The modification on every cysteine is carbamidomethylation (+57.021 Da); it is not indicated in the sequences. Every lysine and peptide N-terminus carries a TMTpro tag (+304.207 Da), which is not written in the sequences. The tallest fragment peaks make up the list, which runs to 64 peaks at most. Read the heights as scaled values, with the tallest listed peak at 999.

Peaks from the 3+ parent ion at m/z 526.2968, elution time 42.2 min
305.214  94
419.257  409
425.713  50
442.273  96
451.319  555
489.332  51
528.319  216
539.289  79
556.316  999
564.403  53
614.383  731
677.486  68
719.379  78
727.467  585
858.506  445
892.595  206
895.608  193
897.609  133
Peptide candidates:
1. NHYMLYK (99%)
Modifications: only the fixed ones | Chemical formula: C61[13C]14H115N13[15N]4O17S | Theoretical neutral mass: 1575.8729 Da | Precursor mass error: -2.7 ppm | Share of listed intensity explained: 84%
Peak identities: 305.214 whole tag; 419.257 b1; 425.713 b4 2+; 451.319 y1; 528.319 a2; 539.289 b2-NH3; 556.316 b2; 614.383 y2; 719.379 b3; 727.467 y3; 858.506 y4

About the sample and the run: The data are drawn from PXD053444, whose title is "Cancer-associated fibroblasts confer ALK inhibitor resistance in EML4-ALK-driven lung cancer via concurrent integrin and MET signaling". The biological material was derived from Homo sapiens. Recorded for this sample: run type: fraction series; extract: whole proteome (no phospho-enrichment); tmt channels: vehicle (DMSO) or ALK inhibitor (AL1), monoculture or coculture with fibroblasts, 4 replicates each; fraction: 22. Protease for the digest: trypsin. These spectra were measured on Q Exactive.